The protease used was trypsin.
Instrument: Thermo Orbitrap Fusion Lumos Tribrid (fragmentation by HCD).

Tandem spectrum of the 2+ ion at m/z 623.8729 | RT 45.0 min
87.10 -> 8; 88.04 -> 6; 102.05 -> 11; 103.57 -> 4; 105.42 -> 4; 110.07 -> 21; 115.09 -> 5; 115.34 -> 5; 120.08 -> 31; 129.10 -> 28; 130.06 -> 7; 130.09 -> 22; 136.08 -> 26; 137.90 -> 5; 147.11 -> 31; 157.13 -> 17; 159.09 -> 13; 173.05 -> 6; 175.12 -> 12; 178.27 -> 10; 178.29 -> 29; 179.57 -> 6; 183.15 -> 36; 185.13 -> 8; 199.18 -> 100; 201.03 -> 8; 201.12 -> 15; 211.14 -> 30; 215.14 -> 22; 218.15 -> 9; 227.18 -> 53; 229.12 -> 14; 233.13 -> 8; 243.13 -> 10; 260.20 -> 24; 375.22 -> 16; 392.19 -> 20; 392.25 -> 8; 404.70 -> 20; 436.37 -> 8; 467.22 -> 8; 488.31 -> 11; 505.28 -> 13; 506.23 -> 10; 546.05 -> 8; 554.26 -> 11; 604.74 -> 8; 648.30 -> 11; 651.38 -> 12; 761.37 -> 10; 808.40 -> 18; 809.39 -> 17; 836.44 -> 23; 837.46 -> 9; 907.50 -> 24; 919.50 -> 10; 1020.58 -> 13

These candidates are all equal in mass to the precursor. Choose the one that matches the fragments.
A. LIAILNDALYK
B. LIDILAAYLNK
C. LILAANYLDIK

C.

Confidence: confident
Annotation:
mz,ion
88.04,Imm-D
129.10,y1-18
130.09,y1-17
136.08,Imm-Y
147.11,y1
199.18,a2
227.18,b2
260.20,y2
375.22,y3
488.31,y4
506.23,internal-NYLD
651.38,y5
836.44,y7
907.50,y8
1020.58,y9